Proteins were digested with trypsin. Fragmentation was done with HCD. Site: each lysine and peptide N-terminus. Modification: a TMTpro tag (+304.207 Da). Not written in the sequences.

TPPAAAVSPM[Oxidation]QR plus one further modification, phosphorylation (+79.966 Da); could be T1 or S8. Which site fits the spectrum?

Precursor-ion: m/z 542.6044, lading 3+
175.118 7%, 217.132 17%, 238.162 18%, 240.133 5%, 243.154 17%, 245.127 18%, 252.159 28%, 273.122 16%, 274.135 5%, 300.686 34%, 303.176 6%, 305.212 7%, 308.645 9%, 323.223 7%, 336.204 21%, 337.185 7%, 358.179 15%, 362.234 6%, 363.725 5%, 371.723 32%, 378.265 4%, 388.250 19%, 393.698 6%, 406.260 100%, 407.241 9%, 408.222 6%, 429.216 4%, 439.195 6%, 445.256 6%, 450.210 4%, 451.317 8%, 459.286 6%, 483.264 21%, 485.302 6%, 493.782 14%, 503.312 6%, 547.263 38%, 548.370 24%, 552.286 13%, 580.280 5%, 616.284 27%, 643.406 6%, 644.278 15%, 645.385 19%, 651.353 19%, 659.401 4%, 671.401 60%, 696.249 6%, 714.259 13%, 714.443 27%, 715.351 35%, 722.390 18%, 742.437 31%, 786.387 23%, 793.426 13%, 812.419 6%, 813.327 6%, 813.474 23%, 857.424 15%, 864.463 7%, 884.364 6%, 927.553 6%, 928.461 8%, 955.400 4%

The site that agrees with b1 at 406.260, b4 at 671.401 and b5 at 742.437 is S8 and not T1. The position is S8, as in TPPAAAVS[Phospho]PM[Oxidation]QR.

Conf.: 99%
Marked peaks: 175.118 = y1; 303.176 = y2; 450.210 = y3; 547.263 = y4; 274.135 = y4 2+; 714.259 = y5; 813.327 = y6; 884.364 = y7; 955.400 = y8; 406.260 = b1; 503.312 = b2; 671.401 = b4; 742.437 = b5; 813.474 = b6; 483.264 = y4-CH4SO; 616.284 = y5-H3PO4; 696.249 = y5-H2O; 308.645 = y5-H3PO4 2+; 715.351 = y6-H3PO4; 358.179 = y6-H3PO4 2+; 786.387 = y7-H3PO4; 393.698 = y7-H3PO4 2+; 857.424 = y8-H3PO4; 429.216 = y8-H3PO4 2+; 928.461 = y9-H3PO4; 485.302 = b2-H2O; 378.265 = a1; 643.406 = a4; 714.443 = a5; 240.133 = internal-PAA; 337.185 = internal-PPAA; 408.222 = internal-PPAAA; 305.212 = cleaved tag